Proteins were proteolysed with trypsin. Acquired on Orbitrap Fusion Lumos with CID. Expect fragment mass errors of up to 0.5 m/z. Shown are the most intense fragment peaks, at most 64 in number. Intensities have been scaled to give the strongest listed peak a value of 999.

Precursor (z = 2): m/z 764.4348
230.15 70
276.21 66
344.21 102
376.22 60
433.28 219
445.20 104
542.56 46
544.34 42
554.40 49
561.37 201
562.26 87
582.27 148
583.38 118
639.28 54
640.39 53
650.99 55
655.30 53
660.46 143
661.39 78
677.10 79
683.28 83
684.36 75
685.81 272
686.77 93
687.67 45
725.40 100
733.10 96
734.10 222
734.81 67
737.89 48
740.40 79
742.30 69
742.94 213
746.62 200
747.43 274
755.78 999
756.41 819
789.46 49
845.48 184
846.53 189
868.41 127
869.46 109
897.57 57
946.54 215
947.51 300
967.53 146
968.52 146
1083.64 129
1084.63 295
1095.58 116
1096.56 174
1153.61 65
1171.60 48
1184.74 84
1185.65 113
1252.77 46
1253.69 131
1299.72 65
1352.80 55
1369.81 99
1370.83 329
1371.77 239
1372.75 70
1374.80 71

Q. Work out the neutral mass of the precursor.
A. 1526.855 Da, calculated as (m/z − 1.00728) × 2.

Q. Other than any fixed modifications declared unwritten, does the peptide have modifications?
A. Yes. To report: a TMT 6/10/11-plex tag on the N-terminus and a TMT 6/10/11-plex tag on K10.

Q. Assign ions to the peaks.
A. {"y1 +K(+229.16)": 376.22, "y2 +G": 433.28, "y3 +Q": 561.37, "y4 +V": 660.46, "y6 +GQ": 845.48, "y7 +T": 946.54, "y8 +H": 1083.64, "y9 +T": 1184.74, "b1 +(+229.16)-N": 344.21, "b2 +T": 445.20, "b3 +H": 582.27, "b4 +T": 683.28, "b5 +G": 740.40, "b6 +Q": 868.41, "b7 +V": 967.53, "b8 +Q": 1095.58, "y3-17": 544.34, "a3": 554.40, "a4": 655.30, "precursor-18^2+": 755.78, "precursor-17^2+": 756.41, "y3 isotope": 562.26, "y4 isotope": 661.39}

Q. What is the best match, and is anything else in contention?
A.
1. (+229.16)-NTHTGQVQGK(+229.16): 99%

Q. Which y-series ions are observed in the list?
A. y1, y2, y3, y4, y6, y7, y8 and y9.

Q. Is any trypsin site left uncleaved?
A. It has none.

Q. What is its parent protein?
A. Carboxylic ester hydrolase (Ces2g, A6IYL4), residues 37 to 46.

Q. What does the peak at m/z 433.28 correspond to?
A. The ion observed at m/z 433.28 is y2. It represents the last 2 residues (GK), charge 1+.